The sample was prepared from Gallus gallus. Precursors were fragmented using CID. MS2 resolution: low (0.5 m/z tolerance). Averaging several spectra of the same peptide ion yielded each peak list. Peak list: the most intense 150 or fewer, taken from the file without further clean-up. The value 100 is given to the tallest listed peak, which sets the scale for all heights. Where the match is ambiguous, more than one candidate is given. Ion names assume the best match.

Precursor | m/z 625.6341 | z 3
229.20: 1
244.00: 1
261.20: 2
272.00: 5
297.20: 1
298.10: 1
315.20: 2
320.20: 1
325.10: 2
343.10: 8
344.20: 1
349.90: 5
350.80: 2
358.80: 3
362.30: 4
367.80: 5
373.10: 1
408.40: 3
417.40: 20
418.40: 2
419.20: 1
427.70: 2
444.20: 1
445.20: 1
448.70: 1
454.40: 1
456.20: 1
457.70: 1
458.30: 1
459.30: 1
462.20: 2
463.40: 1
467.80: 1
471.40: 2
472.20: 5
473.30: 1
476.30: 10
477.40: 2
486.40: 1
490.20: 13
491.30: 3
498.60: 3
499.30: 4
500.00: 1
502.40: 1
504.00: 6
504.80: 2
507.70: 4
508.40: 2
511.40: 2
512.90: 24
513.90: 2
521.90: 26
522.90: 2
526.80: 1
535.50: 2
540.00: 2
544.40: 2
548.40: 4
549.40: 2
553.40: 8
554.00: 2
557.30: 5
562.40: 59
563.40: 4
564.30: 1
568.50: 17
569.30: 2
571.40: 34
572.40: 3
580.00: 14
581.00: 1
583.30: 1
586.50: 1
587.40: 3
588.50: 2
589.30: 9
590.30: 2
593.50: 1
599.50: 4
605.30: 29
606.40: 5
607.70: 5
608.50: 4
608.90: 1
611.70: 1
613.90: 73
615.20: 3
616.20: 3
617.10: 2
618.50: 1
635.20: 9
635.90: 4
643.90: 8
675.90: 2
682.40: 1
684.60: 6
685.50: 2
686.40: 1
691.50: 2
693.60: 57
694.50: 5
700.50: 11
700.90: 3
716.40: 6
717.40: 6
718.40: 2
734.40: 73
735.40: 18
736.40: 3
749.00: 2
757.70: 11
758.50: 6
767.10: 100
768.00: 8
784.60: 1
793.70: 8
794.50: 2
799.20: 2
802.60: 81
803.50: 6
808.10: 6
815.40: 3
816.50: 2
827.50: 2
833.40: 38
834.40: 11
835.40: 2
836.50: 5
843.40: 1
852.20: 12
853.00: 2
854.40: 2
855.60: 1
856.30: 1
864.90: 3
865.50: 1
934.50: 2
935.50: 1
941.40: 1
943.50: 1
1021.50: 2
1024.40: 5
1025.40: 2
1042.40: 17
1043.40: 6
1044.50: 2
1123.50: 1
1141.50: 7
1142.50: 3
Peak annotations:
- y3 +GGK, 261.20
- y4 +T, 362.30
- y5 +N, 476.30
- y6 +E, 605.30
- y7 +E, 734.40
- y8 +V, 833.40
- y8^2, 417.40
- y11^2 +HST, 580.00
- y12^2 +Q, 643.90
- y13^2 +V, 693.60
- y14^2 +F, 767.10
- y15^2 +A, 802.60
- y16^2 +V, 852.20
- y16^3, 568.50
- b4, 343.10
- b5 +F, 490.20
- b6 +V, 589.30
- b7 +Q, 717.40
- b8 +H, 854.40
- b10 +ST, 1042.40
- b10^2, 521.90
- b11^2 +V, 571.40
- b13^2 +EE, 700.50
- b14^2 +N, 757.70
- b17^2 +TGG, 864.90
- y8-H2O, 815.40
- b5-H2O, 472.20
- b10-H2O^2, 512.90
- b11-H2O^2 or y16-H2O^3, 562.40
- b5-H2O isotope, 473.30
- y5 isotope, 477.40
- b5 isotope, 491.30
- b6 isotope, 590.30
- y6 isotope, 606.40
- b7 isotope, 718.40
- y7 isotope, 735.40
- y8-H2O isotope, 816.50
- y8 isotope, 834.40
- b8 isotope, 855.60
- b10 isotope, 1043.40
Best hit: GDVAFVQHSTVEENTGGK
Certainty: 0.99
Modifications: none; Explained intensity: 68%